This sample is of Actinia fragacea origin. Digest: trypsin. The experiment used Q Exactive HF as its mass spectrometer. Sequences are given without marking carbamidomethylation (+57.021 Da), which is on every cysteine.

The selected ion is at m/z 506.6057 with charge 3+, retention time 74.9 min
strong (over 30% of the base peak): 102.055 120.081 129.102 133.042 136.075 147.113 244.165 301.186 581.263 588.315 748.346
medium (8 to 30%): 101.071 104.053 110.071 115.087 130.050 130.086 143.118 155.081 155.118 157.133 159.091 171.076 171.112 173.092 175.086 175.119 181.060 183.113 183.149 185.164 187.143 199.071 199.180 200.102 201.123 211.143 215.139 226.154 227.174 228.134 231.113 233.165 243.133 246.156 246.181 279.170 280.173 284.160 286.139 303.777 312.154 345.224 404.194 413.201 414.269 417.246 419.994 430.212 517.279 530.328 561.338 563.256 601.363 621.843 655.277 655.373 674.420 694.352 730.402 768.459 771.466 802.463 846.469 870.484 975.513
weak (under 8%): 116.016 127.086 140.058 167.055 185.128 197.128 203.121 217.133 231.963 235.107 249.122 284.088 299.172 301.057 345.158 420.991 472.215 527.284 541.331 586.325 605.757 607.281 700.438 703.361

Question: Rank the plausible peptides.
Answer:
* VMAGALEGDIFIGPK - firm, 99%

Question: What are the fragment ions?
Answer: y_1 (147.113); y_2 (244.165); y_3 (301.186); y_4 (414.269); y_5 (561.338); y_6 (674.420); y_8 (846.469); y_9 (975.513); b_2 (231.113); b_5 (430.212); y_1-H2O (129.102); y_1-NH3 (130.086); y_2-H2O (226.154); y_3-NH3 (284.160); a_2 (203.121); internal AGA (200.102); internal GDI (286.139); imm. E (102.055); imm. M (104.053); imm. F (120.081)